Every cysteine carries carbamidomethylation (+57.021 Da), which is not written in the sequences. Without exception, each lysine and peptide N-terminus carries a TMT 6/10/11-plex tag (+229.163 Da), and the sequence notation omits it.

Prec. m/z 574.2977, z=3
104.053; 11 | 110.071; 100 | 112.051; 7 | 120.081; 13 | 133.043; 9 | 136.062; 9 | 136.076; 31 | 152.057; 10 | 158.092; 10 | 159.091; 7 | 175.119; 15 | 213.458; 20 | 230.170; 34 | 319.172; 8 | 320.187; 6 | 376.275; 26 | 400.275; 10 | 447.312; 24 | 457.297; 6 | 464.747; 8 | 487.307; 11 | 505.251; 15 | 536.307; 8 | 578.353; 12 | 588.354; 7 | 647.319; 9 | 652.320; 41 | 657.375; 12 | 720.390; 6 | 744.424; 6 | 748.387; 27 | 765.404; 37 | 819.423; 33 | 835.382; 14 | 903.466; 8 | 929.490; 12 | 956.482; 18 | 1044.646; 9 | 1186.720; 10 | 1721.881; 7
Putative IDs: {"AVSTCAHLFWSGR": "high"}
Mods: only the fixed ones | Chemical formula: C74[13C]4H118N21[15N]O20S | Calculated monoisotopic mass: 1719.8718 Da | Precursor mass error: -0.3 ppm | Explained intensity: 60% | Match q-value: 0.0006 | Source protein: Vacuolar protein sorting-associated protein 35 (VPS35, Q96QK1) | Position in protein: 669-681 | Protein's organism: Homo sapiens
Ions assigned:
104.053; 11 "unassigned" | 110.071; 100 "immonium H" | 112.051; 7 "unassigned" | 120.081; 13 "immonium F" | 133.043; 9 "immonium C(cam)" | 136.062; 9 "unassigned" | 136.076; 31 "unassigned" | 152.057; 10 "unassigned" | 158.092; 10 "y1-NH3" | 159.091; 7 "immonium W" | 175.119; 15 "y1" | 213.458; 20 "unassigned" | 230.170; 34 "intact tag" | 319.172; 8 "y3" | 320.187; 6 "unassigned" | 376.275; 26 "unassigned" | 400.275; 10 "b2" | 447.312; 24 "unassigned" | 457.297; 6 "unassigned" | 464.747; 8 "unassigned" | 487.307; 11 "b3" | 505.251; 15 "y4" | 536.307; 8 "unassigned" | 578.353; 12 "unassigned" | 588.354; 7 "b4" | 647.319; 9 "unassigned" | 652.320; 41 "y5" | 657.375; 12 "unassigned" | 720.390; 6 "a5" | 744.424; 6 "unassigned" | 748.387; 27 "b5" | 765.404; 37 "y6" | 819.423; 33 "b6" | 835.382; 14 "unassigned" | 903.466; 8 "unassigned" | 929.490; 12 "unassigned" | 956.482; 18 "b7" | 1044.646; 9 "unassigned" | 1186.720; 10 "unassigned" | 1721.881; 7 "unassigned"

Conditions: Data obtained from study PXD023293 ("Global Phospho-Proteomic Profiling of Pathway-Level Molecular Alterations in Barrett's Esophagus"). Sample organism: Homo sapiens. The digest was prepared with trypsin. Mass spectrometer: Q Exactive HF-X. Fragment m/z values are singly charged equivalents where a charge could be assigned, and as recorded otherwise.